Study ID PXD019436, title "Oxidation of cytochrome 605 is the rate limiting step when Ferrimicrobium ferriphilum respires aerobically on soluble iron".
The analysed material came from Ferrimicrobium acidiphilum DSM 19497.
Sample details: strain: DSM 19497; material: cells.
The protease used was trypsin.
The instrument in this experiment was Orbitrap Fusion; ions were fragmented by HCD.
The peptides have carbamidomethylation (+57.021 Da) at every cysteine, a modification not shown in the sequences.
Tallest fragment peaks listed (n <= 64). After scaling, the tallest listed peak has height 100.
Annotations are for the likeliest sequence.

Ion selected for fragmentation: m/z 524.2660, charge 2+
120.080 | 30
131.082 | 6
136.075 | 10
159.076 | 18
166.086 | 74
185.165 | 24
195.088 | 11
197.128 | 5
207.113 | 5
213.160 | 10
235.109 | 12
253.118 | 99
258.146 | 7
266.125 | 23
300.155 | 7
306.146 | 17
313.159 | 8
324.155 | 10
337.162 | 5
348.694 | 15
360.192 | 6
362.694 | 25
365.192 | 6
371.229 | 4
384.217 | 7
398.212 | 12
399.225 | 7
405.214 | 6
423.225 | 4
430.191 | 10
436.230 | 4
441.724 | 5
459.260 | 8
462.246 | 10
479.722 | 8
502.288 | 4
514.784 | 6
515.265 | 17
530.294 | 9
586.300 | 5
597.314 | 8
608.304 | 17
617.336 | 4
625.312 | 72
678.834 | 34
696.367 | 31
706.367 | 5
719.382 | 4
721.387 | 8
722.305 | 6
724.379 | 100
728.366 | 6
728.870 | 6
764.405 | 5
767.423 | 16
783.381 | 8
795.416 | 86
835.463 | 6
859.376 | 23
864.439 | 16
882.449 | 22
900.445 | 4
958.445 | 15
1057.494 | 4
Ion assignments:
166.086 → y1
253.118 → y2
324.155 → y3
423.225 → y4
195.088 → b2
266.125 → b3
462.246 → b5
625.312 → b6
313.159 → b6^2
724.379 → b7
362.694 → b7^2
795.416 → b8
398.212 → b8^2
882.449 → b9
441.724 → b9^2
235.109 → y2-H2O
306.146 → y3-H2O
405.214 → y4-H2O
764.405 → y7-H2O
706.367 → b7-H2O
864.439 → b9-H2O
597.314 → a6
767.423 → a8
515.265 → p-H2O^2
131.082 → internal AS-CO
159.076 → internal AS
197.128 → internal PV
258.146 → internal VAS
360.192 → internal PVY
459.260 → internal PVYV
530.294 → internal PVYVA
120.080 → immonium F
136.075 → immonium Y
Match: GHAPVYVASF
P(correct): 0.99
Modified residues: none | Formula: C50H70N12O13 | Calculated monoisotopic mass: 1046.5185 Da | Error: -1.0 ppm | Explained intensity: 72% | Cleavages seen: 7 of 9 | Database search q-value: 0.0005 | Protein match: non-specific serine/threonine protein kinase (spk1, A0A0D8FWM5) | Taxon: Ferrimicrobium acidiphilum | Neutral mass: 1046.517 Da